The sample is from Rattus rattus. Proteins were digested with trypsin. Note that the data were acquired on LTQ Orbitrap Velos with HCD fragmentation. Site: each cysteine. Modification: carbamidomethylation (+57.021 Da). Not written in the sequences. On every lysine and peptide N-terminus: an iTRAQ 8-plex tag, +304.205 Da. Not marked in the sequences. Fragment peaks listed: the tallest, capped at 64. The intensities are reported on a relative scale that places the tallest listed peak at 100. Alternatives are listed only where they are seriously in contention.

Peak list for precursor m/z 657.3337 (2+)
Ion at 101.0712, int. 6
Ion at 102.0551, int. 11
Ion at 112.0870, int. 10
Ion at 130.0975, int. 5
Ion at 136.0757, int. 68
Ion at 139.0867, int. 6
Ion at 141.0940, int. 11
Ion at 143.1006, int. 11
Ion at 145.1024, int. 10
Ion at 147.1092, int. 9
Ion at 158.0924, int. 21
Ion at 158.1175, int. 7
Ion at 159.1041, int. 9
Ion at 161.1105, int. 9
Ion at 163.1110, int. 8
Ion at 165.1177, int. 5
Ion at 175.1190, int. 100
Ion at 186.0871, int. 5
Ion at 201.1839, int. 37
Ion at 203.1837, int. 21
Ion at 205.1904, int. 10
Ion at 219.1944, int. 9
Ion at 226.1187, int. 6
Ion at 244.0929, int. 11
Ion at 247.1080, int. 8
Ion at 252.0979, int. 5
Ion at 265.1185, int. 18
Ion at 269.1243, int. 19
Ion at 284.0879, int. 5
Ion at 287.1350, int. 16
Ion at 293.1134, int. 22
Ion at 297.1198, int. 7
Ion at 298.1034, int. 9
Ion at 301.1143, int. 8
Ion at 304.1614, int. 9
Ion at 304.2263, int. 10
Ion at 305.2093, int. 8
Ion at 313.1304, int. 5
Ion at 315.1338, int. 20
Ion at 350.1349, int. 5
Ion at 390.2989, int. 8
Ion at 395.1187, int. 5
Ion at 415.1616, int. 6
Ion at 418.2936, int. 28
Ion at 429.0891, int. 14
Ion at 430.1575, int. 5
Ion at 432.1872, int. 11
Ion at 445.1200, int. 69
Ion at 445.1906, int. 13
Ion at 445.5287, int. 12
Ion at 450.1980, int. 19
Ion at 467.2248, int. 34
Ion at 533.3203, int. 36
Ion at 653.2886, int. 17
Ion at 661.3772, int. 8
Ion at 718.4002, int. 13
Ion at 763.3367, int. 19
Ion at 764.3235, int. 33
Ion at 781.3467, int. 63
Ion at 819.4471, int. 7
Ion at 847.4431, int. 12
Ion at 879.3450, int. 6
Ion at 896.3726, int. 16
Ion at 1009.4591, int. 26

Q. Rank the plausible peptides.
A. LDQGEYER [99%]

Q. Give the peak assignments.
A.
| m/z | ion |
|---|---|
| 175.1190 | y1 |
| 304.1614 | y2 |
| 467.2248 | y3 |
| 653.2886 | y5 |
| 781.3467 | y6 |
| 896.3726 | y7 |
| 418.2936 | b1 |
| 533.3203 | b2 |
| 661.3772 | b3 |
| 718.4002 | b4 |
| 847.4431 | b5 |
| 158.0924 | y1-NH3 |
| 287.1350 | y2-NH3 |
| 450.1980 | y3-NH3 |
| 763.3367 | y6-H2O |
| 764.3235 | y6-NH3 |
| 879.3450 | y7-NH3 |
| 390.2989 | a1 |
| 819.4471 | a5 |
| 186.0871 | internal QG |
| 244.0929 | internal DQ |
| 265.1185 | internal EY-CO |
| 293.1134 | internal EY |
| 297.1198 | internal QGE-H2O |
| 301.1143 | internal DQG |
| 315.1338 | internal QGE |
| 350.1349 | internal GEY |
| 430.1575 | internal DQGE |
| 101.0712 | imm Q |
| 102.0551 | imm E |
| 112.0870 | imm R-NH3 |
| 136.0757 | imm Y |
| 305.2093 | tag ion |

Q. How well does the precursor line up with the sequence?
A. Calculated m/z 657.3356 implies an error of -2.9 ppm.

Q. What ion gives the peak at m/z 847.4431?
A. The peak at m/z 847.4431 belongs to b5, i.e. the first 5 residues (LDQGE), charge 1+.

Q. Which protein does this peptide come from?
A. Ankyrin repeat and IBR domain-containing protein 1 (Ankib1, D4A731, Rattus norvegicus), residues 129 to 136.

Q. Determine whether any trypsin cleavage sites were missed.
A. Missed sites: 0.